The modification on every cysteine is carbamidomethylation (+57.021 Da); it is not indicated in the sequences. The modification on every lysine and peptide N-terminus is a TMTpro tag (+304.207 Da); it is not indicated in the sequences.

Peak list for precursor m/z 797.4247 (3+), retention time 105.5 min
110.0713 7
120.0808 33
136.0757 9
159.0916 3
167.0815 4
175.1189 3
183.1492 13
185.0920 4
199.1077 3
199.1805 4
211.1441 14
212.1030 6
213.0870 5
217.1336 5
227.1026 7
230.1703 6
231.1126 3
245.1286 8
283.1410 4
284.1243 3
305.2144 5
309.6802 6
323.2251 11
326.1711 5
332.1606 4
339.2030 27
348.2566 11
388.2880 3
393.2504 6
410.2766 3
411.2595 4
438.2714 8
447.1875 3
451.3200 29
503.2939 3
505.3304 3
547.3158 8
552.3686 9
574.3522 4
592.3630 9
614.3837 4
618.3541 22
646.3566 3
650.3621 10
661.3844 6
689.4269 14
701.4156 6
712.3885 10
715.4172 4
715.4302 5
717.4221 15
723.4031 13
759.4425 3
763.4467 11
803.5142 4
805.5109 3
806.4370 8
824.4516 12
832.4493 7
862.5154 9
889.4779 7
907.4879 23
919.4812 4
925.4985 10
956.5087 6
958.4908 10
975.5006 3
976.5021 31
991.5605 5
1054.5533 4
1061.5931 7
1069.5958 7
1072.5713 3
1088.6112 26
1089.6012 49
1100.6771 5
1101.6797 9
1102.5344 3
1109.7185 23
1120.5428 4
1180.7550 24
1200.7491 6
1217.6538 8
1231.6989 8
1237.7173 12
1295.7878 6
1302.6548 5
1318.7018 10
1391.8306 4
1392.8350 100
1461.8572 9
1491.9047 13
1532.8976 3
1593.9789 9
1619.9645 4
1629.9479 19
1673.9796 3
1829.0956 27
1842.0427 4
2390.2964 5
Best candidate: SISMTTFTEPEVLFLQSR, 99%
Mods: only the fixed ones; Elemental formula: C101[13C]7H173N23[15N]2O33S; Calculated mass: 2389.2524 Da; Mass error: -0.0 ppm; Backbone bonds with an ion: 14 of 17; Observed mass: 2389.252 Da; Order not fixed by the main ion series: S1-I2, L15-S17
Annotated peaks:
120.0808,imm F
1088.6112,y9
907.4879,b6-H2O
723.4031,b4
824.4516,b5
763.4467,y6
650.3621,y5
925.4985,b6
1318.7018,y11
592.3630,b3
862.5154,y7
806.4370,b5-H2O
1217.6538,y10
305.2144,tag ion
1302.6548,b9
326.1711,internal PEV
991.5605,y8
574.3522,b3-H2O
1054.5533,b7-H2O
503.2939,y4
505.3304,b2
1072.5713,b7
175.1189,y1

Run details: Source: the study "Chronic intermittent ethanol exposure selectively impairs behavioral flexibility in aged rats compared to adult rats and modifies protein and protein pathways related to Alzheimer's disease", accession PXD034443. Sampled organism(s): Rattus norvegicus. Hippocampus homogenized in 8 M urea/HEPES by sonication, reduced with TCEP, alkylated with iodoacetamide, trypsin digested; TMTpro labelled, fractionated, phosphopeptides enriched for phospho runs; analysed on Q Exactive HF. Recorded for this sample: material: hippocampus; time: young adult (8 weeks old at start); tmt mix: ethanol gavage and water gavage rats; fraction: 8. Digestion protease: trypsin. Measurements were performed with Q Exactive HF as the instrument.